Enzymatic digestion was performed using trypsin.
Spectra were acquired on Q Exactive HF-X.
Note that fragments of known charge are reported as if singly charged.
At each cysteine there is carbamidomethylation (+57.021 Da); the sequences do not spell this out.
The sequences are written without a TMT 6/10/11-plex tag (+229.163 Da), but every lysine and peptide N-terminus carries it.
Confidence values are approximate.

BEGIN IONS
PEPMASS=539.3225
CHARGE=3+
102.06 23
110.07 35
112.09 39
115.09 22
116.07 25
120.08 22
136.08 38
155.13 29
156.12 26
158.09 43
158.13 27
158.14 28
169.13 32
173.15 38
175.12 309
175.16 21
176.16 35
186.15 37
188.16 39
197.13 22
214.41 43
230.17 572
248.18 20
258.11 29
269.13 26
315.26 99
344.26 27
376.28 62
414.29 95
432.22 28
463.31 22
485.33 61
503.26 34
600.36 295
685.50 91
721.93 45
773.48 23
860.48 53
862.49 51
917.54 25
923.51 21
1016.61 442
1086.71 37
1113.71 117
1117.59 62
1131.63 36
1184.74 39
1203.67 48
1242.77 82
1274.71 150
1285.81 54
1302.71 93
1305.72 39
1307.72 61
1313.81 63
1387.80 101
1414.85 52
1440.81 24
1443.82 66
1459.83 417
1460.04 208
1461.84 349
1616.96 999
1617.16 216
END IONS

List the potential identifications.
LAADVGKAGAER 0.99

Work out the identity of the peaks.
[(102.06, "immonium E"), (112.09, "immonium R-NH3"), (158.09, "y(1)-NH3+"), (175.12, "y(1)+"), (230.17, "whole tag"), (258.11, "AAD internal"), (315.26, "a(1)+"), (414.29, "b(2)+"), (432.22, "y(4)+"), (485.33, "b(3)+"), (503.26, "y(5)+"), (600.36, "b(4)+"), (917.54, "y(7)+"), (1016.61, "y(8)+"), (1113.71, "b(7)+"), (1131.63, "y(9)+"), (1184.74, "b(8)+")]

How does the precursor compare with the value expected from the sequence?
The mass error is -0.1 ppm, as the calculated m/z is 539.3226.

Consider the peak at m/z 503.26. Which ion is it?
m/z 503.26 is labelled y(5)+, which refers to the last 5 residues (AGAER), charge 1+.

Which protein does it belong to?
ADP/ATP translocase 2 (SLC25A5, P05141), residues 141 to 152.

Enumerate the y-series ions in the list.
y1, y4, y5, y7, y8 and y9.